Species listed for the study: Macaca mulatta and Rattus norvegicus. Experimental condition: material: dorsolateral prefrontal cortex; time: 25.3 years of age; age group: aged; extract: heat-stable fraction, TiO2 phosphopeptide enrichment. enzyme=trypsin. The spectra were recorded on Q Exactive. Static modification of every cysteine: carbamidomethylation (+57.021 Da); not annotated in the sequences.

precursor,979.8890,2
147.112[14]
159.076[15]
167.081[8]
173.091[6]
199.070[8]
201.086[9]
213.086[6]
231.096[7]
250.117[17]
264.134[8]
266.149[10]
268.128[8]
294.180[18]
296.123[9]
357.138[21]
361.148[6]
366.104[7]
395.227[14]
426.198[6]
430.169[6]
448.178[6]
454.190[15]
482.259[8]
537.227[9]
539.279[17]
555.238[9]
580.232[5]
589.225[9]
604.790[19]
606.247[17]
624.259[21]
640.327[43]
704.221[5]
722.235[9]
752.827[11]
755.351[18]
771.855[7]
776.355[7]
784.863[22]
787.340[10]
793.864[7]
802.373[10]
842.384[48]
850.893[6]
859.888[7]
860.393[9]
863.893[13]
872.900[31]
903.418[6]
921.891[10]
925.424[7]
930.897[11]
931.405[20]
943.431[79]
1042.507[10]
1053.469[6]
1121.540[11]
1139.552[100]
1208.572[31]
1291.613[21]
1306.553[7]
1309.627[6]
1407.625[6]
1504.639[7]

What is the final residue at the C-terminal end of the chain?
It is lysine (K).

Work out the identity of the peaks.
147.11 [y1 +K], 294.18 [y2 +F], 395.23 [y3 +T], 482.26 [y4 +S], 539.28 [y5 +G], 640.33 [y6 +T], 755.35 [y7 +D], 842.38 [y8 +S], 943.43 [y9 +T], 1042.51 [y10 +V], 1139.55 [y11 +P], 1306.55 [y12 +S(ph)], 1504.64 [y14 +PT], 752.83 [y14^2], 159.08 [b2 +SA], 925.42 [y9-H2O], 1121.54 [y11-H2O], 1208.57 [y12-H3PO4], 604.79 [y12-H3PO4^2], 1309.63 [y13-H3PO4], 787.34 [y15-H3PO4^2], 357.14 [b4-H3PO4], 454.19 [b5-H3PO4], 555.24 [b6-H3PO4], 722.24 [b7-H3PO4], 930.90 [parent-H3PO4^2], 173.09 [internal AE-CO], 201.09 [internal AE], 366.10 [internal S(ph)PT], 931.41 [parent-H3PO4^2 13C]

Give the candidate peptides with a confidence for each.
SAES(ph)PTS(ph)PVTSDTGSTFK
Reliability: 0.99
Alternative assignments: -

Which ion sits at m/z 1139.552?
The signal at m/z 1139.552 corresponds to y11, namely the last 11 residues (PVTSDTGSTFK), charge 1+.

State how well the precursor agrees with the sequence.
We calculate m/z 979.8870, so the error is +2.0 ppm.